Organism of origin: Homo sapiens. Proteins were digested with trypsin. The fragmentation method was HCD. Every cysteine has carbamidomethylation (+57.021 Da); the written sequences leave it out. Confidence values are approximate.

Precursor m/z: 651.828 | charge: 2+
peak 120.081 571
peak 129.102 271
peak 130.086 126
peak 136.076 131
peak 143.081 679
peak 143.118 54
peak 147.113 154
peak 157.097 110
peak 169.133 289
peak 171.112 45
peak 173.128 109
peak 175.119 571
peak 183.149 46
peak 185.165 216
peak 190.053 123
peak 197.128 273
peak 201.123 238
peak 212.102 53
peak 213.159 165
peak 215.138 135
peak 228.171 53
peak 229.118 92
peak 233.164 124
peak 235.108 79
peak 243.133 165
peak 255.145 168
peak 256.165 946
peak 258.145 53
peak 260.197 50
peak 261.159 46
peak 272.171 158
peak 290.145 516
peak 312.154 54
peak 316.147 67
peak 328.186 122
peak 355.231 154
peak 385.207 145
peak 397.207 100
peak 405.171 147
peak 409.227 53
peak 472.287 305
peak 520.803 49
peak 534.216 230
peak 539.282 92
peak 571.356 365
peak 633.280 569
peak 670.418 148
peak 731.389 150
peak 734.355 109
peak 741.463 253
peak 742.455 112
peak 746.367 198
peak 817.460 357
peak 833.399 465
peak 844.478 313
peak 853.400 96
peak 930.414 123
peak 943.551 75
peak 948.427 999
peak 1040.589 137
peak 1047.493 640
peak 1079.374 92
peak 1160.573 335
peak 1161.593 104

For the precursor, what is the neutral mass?
The value is 1301.641 Da, the product of (m/z − 1.00728) and 2.

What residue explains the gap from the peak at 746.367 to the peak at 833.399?
That is a gap of 87.032, so it matches serine (S) (residue mass 87.032).

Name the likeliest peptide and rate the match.
[Carbamyl]-VLVDSLVEDDR
Confidence: almost certain, 99%

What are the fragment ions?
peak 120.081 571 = unassigned
peak 129.102 271 = unassigned
peak 130.086 126 = unassigned
peak 136.076 131 = unassigned
peak 143.081 679 = b1
peak 143.118 54 = unassigned
peak 147.113 154 = unassigned
peak 157.097 110 = unassigned
peak 169.133 289 = unassigned
peak 171.112 45 = unassigned
peak 173.128 109 = int SL-CO
peak 175.119 571 = y1
peak 183.149 46 = unassigned
peak 185.165 216 = int LV-CO
peak 190.053 123 = unassigned
peak 197.128 273 = unassigned
peak 201.123 238 = int SL
peak 212.102 53 = unassigned
peak 213.159 165 = int LV
peak 215.138 135 = unassigned
peak 228.171 53 = a2
peak 229.118 92 = int VE
peak 233.164 124 = unassigned
peak 235.108 79 = unassigned
peak 243.133 165 = unassigned
peak 255.145 168 = unassigned
peak 256.165 946 = b2
peak 258.145 53 = unassigned
peak 260.197 50 = unassigned
peak 261.159 46 = unassigned
peak 272.171 158 = unassigned
peak 290.145 516 = y2
peak 312.154 54 = unassigned
peak 316.147 67 = int DSL
peak 328.186 122 = int LVD
peak 355.231 154 = b3
peak 385.207 145 = unassigned
peak 397.207 100 = unassigned
peak 405.171 147 = y3
peak 409.227 53 = unassigned
peak 472.287 305 = unassigned
peak 520.803 49 = unassigned
peak 534.216 230 = y4
peak 539.282 92 = b5-H2O
peak 571.356 365 = unassigned
peak 633.280 569 = y5
peak 670.418 148 = unassigned
peak 731.389 150 = unassigned
peak 734.355 109 = unassigned
peak 741.463 253 = unassigned
peak 742.455 112 = unassigned
peak 746.367 198 = y6
peak 817.460 357 = unassigned
peak 833.399 465 = y7
peak 844.478 313 = unassigned
peak 853.400 96 = unassigned
peak 930.414 123 = y8-H2O
peak 943.551 75 = unassigned
peak 948.427 999 = y8
peak 1040.589 137 = unassigned
peak 1047.493 640 = y9
peak 1079.374 92 = unassigned
peak 1160.573 335 = y10
peak 1161.593 104 = unassigned

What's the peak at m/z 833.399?
m/z 833.399 corresponds to y7, i.e. the last 7 residues (SLVEDDR), charge 1+.

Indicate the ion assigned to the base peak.
The peak at m/z 948.427 is the ion y8, which here means the last 8 residues (DSLVEDDR), charge 1+.

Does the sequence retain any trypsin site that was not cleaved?
No site was missed.